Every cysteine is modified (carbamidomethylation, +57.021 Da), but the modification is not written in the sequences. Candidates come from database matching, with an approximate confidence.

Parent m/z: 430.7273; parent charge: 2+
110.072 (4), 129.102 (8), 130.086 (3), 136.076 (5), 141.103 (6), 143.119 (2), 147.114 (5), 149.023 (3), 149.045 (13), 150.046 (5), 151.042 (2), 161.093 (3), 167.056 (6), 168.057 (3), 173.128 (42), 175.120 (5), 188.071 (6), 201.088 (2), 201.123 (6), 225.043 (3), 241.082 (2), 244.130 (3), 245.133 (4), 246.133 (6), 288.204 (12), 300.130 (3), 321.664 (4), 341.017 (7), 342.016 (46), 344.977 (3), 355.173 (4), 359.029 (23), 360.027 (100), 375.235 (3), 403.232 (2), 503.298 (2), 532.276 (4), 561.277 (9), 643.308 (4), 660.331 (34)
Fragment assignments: 175.120 [y1], 288.204 [y2], 403.232 [y3], 532.276 [y4], 660.331 [y5], 201.123 [b2], 643.308 [y5-17], 321.664 [y5-18(2+)], 173.128 [a2]
Peptide: TVQEDLR
How sure: 0.98
Modifications: none | Chemical formula: C35H61N11O14 | Mass error: +0.1 ppm | Explained intensity: 28% | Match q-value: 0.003 | Protein: Ras GTPase-activating protein-binding protein 1 (G3BP1, Q13283) | Peptide ends: one end was not made by the enzyme

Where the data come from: The sample originates from Homo sapiens. Experimental condition: strain: HEK293T; material: cell lysate immunoprecipitate; genotype: overexpression of tagged ZMYND8, ubiquitin and SPOP. Digest: trypsin. Instrument for these spectra: LTQ Orbitrap Elite. The peak lists were processed by MaxQuant, which moves fragments of known charge to their 1+ m/z.